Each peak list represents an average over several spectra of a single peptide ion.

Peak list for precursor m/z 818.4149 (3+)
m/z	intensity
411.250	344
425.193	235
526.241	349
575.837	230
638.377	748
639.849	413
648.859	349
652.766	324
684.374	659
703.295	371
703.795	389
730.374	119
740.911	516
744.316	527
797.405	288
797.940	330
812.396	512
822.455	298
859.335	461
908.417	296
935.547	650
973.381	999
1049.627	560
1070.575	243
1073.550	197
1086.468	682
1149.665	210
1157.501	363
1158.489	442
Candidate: AKPELVPSLLTM[+15.9949]ALNDAM[+15.9949]TYDK (99%)
Molecular formula: C107H177N25O36S2
Monoisotopic mass: 2452.2229 Da
Matched intensity: 86%
Bond coverage: 12 of 21
Ion assignments: 411.25 PSLL internal, 425.19 y(3), 526.24 y(4), 638.38 b(6), 639.85 b(12)-H2O^2, 648.86 b(12)^2, 652.77 y(11)^2, 684.37 b(13)^2, 703.30 y(12)^2, 703.80 y(12)^2 isotope, 740.91 b(14)^2, 744.32 y(6), 797.94 b(15)^2, 812.40 precursor-H2O^3, 822.46 b(8), 859.34 y(7), 908.42 y(16)^2, 935.55 b(9), 973.38 y(8), 1086.47 y(9), 1149.67 b(11), 1157.50 y(10), 1158.49 y(10) isotope

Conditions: The biological material was derived from Zea mays. The technique used to fragment the peptides was CID.